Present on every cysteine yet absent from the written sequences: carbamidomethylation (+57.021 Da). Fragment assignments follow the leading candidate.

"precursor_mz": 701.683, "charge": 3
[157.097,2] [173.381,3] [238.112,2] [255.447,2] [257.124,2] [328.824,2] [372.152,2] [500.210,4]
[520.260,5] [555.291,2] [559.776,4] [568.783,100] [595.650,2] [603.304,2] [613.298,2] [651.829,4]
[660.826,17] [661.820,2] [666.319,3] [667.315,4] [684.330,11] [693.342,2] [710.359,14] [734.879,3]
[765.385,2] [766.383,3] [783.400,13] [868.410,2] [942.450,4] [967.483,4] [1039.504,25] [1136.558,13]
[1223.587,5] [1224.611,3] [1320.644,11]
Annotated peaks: {"y9": 942.450, "y10 +P": 1039.504, "y10++": 520.260, "y11 +P": 1136.558, "y11++": 568.783, "y12 +S": 1223.587, "y13 +P": 1320.644, "y13++": 660.826, "y14++ +V": 710.359, "b5": 500.210, "b6 +L": 613.298, "b7 +A": 684.330, "b8 +V": 783.400, "b10 +PS": 967.483, "y8-NH3": 868.410, "y11-H2O++": 559.776, "b7-H2O": 666.319, "b8-H2O": 765.385, "int. QQ": 257.124, "int. DQQ": 372.152}
Leading candidate: GDQQALAVPSPPGTTQSSAYK (confidence 90%)
Mods: none
Calculated mass: 2102.0280 Da
Bond coverage: 8 of 20
Species: Ferrimicrobium acidiphilum

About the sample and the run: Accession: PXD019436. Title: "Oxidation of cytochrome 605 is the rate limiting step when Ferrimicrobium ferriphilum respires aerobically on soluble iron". Sampled organism(s): Ferrimicrobium acidiphilum DSM 19497. The sample: strain: DSM 19497; material: cells. Cleaved with trypsin. The measurements used Orbitrap Fusion as the mass spectrometer and HCD for fragmentation.